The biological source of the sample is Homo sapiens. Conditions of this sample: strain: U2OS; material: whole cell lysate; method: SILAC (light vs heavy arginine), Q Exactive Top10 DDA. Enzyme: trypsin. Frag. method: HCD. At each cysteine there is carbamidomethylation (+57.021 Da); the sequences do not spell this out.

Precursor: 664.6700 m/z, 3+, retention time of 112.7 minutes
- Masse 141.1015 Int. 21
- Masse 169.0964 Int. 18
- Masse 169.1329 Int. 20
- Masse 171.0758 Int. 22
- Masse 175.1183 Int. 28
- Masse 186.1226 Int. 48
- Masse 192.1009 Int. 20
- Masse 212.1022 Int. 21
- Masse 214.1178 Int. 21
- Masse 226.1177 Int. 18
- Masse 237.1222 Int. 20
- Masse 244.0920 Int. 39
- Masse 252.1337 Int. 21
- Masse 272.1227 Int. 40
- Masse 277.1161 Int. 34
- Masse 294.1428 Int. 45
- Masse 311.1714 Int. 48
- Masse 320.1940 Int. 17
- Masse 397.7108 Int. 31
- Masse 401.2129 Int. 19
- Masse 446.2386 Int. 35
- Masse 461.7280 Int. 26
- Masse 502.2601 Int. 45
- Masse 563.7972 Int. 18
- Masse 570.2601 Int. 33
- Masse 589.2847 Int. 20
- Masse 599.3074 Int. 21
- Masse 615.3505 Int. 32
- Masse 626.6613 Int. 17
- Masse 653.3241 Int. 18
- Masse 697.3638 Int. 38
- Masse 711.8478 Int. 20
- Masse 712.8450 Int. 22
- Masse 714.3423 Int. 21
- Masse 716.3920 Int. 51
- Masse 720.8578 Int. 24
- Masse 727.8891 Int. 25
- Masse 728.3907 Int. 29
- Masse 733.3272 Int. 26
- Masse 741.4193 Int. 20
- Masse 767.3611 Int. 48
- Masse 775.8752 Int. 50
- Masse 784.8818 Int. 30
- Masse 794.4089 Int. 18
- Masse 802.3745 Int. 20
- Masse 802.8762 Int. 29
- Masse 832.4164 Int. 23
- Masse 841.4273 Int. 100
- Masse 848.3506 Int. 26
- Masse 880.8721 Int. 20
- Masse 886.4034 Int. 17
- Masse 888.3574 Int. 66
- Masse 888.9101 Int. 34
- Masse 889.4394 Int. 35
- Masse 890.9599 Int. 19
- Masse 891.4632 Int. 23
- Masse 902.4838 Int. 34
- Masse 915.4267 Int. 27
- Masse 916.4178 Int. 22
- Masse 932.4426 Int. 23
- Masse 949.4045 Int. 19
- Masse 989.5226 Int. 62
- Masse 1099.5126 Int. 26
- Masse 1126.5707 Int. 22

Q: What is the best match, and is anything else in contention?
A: NPVLQQDAHSSVTITPQ[+0.9840]R
Estimated confidence: 90%

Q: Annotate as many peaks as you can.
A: y1 (175.1183); y3 (401.2129); y4 (502.2601); y5 (615.3505); y6 (716.3920); y8 (902.4838); y9 (989.5226); y10 (1126.5707); y10^2+ (563.7972); y11^2+ (599.3074); y13^2+ (720.8578); y14^2+ (784.8818); y15^2+ (841.4273); y16^2+ (890.9599); y17^3+ (626.6613); b2 (212.1022); b3 (311.1714); b11^2+ (589.2847); y13-H2O^2+ (711.8478); y14-H2O^2+ (775.8752); y15-H2O^2+ (832.4164); b3-NH3 (294.1428); y16^2+ M+1 (891.4632)